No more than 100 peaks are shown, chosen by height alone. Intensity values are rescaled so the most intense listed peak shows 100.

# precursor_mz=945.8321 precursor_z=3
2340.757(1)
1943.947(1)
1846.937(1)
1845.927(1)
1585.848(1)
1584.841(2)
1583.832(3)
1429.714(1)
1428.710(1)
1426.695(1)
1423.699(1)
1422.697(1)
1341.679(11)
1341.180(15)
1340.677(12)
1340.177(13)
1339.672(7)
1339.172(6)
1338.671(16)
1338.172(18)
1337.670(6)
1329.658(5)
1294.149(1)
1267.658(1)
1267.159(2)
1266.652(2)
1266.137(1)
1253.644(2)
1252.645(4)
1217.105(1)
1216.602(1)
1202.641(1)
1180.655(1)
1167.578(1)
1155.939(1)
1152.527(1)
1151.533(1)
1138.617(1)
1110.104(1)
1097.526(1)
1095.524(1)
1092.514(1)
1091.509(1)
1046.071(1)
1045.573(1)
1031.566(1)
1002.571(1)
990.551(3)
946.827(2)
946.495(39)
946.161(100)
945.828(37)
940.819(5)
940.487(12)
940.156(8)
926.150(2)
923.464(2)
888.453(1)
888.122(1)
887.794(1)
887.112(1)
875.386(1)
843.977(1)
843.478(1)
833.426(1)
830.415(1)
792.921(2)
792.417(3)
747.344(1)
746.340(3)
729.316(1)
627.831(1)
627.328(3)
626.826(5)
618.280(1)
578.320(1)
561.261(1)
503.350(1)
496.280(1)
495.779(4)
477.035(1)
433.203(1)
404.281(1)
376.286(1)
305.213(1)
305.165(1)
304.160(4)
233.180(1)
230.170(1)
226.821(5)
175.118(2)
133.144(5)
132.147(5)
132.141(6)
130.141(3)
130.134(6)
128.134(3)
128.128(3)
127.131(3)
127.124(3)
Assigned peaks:
* 175.118 = y1
* 304.160 = y2
* 433.203 = y3
* 561.261 = y4
* 618.280 = y5
* 746.340 = y6
* 875.386 = y7
* 1151.533 = y9
* 1583.832 = y10
* 792.417 = y10++
* 1845.927 = y12
* 923.464 = y12++
* 1216.602 = y17++
* 404.281 = b1
* 503.350 = b2
* 990.551 = b6
* 495.779 = b6++
* 1252.645 = b8
* 626.826 = b8++
* 1045.573 = b12++
* 1266.652 = b16++
* 729.316 = y6-NH3
* 376.286 = a1
* 940.156 = prec-NH3+++
* 945.828 = prec+++
* 305.213 = tag ion
* 127.124 = reporter
* 127.131 = reporter
* 128.128 = reporter
* 128.134 = reporter
* 130.134 = reporter
* 130.141 = reporter
* 132.141 = reporter
* 132.147 = reporter
* 133.144 = reporter
* 305.165 = y2 13C
* 496.280 = b6++ 13C
* 627.328 = b8++ 13C
* 627.831 = b8++ 13C2
* 747.344 = y6 13C
* 792.921 = y10++ 13C
* 940.487 = prec-NH3+++ 13C
* 940.819 = prec-NH3+++ 13C2
* 946.161 = prec+++ 13C
* 946.495 = prec+++ 13C2
* 946.827 = prec+++ 13C3
* 1046.071 = b12++ 13C
* 1152.527 = y9 13C
* 1217.105 = y17++ 13C
* 1253.644 = b8 13C
* 1267.159 = b16++ 13C
* 1267.658 = b16++ 13C2
* 1584.841 = y10 13C
* 1585.848 = y10 13C2
* 1846.937 = y12 13C
Proposed peptide: [TMTpro]-VVSREDFDK[TMTpro]YLEQGQEER
How sure: 99%
Runners-up: none found
Modified residues: a TMTpro tag on the N-terminus and a TMTpro tag on K9
Chemical formula: C111[13C]14H197N29[15N]4O41
Error: +1.7 ppm
Measured neutral mass: 2834.474 Da

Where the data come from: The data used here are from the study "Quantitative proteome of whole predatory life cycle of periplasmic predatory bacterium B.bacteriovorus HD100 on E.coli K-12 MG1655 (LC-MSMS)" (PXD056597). Species: Bdellovibrio bacteriovorus HD100. The sample: strain: HD100 and K-12 MG1655; material: cell pellet; genotype: wild type; medium: Ca/HEPES buffer. Cleavage enzyme: trypsin. The data come from Orbitrap Fusion Lumos.